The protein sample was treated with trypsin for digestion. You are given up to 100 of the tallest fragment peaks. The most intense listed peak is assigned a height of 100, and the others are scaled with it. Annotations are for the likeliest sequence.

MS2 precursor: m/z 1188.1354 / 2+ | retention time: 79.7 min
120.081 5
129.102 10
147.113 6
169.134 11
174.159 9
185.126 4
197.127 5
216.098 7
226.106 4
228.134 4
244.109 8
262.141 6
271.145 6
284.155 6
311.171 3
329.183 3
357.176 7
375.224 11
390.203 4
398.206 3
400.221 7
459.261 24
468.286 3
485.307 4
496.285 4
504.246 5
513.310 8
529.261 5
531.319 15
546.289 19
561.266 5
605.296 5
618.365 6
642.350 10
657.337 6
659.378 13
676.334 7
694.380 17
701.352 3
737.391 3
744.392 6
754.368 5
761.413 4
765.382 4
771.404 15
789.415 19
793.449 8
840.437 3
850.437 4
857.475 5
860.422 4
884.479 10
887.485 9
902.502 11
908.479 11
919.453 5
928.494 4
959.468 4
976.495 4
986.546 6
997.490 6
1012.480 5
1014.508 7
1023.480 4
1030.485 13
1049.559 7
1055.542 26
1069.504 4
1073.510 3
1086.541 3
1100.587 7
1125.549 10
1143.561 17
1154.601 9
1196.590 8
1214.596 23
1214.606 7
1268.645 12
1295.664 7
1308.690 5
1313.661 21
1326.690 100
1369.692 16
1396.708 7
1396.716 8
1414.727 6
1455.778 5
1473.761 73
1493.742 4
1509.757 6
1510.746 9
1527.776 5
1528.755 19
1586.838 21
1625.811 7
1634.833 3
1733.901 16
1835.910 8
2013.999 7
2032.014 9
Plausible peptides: no peptide assigned
Neutral mass: 2374.256 Da